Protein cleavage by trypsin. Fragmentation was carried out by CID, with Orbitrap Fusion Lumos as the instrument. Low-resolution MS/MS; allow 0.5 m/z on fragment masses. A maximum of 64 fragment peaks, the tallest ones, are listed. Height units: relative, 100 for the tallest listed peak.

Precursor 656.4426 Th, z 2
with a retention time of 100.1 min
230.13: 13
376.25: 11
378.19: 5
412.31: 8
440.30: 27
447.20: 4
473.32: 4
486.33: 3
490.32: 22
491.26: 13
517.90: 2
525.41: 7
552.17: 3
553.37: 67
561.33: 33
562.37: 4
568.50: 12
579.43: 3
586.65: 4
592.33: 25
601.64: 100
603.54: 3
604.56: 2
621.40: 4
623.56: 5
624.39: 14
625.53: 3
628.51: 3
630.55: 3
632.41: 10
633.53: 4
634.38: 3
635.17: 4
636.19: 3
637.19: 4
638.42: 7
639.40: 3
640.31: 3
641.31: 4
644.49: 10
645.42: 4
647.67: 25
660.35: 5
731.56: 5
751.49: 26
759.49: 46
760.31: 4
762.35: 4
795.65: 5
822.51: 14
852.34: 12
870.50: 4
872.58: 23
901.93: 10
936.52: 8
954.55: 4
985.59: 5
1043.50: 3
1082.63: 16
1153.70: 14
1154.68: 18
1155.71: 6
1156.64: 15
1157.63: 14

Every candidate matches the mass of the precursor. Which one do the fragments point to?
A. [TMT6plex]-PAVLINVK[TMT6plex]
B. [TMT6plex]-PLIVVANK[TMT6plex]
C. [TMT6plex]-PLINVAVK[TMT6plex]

Which one? B, [TMT6plex]-PLIVVANK[TMT6plex].

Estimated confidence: very strong
Fragment assignments: {"y1": 376.25, "y2": 490.32, "y3": 561.33, "y4": 660.35, "y5": 759.49, "y6": 872.58, "y7": 985.59, "b2": 440.30, "b3": 553.37, "b5": 751.49, "b6": 822.51, "b7": 936.52, "y2-NH3": 473.32, "a2": 412.31, "a3": 525.41, "prec-H2O++": 647.67, "y3 isotope": 562.37, "y5 isotope": 760.31}